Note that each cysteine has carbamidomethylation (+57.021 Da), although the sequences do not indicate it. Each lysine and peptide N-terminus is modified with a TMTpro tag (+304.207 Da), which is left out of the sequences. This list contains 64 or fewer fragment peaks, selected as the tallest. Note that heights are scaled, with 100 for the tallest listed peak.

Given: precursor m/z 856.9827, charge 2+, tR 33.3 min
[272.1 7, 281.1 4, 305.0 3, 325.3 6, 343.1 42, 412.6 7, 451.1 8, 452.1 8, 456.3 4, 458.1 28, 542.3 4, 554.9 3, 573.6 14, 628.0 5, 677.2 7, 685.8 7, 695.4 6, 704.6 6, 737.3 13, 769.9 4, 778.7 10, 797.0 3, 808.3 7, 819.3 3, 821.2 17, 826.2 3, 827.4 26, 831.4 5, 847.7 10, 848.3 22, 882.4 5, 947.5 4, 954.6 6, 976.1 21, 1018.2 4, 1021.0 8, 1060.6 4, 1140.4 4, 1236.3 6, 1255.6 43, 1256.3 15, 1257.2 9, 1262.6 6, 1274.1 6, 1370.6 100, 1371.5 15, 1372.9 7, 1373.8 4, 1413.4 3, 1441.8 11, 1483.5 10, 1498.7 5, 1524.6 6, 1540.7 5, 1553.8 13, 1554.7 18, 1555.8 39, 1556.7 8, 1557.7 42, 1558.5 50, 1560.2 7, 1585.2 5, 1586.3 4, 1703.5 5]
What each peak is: 272.1 [y2], 343.1 [y3], 458.1 [y4], 737.3 [b1], 808.3 [b2], 831.4 [y8-17], 976.1 [y10], 1255.6 [b7], 1370.6 [b8], 1371.5 [b8 isotope], 1441.8 [b9]
Candidate: KAGFAGDDAPR
Confidence: very strong, 99%
Next best: none
Modified residues: only the fixed ones
Calculated mass: 1711.9503 Da
Precursor error: +0.3 ppm

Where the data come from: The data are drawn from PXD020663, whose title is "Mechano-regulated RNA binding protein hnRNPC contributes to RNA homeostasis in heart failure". Taxon: Homo sapiens. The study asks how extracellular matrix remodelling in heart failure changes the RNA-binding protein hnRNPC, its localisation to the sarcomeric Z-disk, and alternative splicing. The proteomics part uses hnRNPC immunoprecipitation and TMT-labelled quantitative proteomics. FASP tryptic digestion, TMTpro 16-plex or TMT 10-plex labelling, basic reversed-phase prefractionation into 10 concatenated fractions, nanoLC on C18 Orbitrap Fusion Lumos, data-dependent SPS-MS3 reporter quantitation. Digestion: trypsin. Setup: Orbitrap Fusion Lumos, CID. Fragment masses are of low resolution, good to about 0.5 m/z.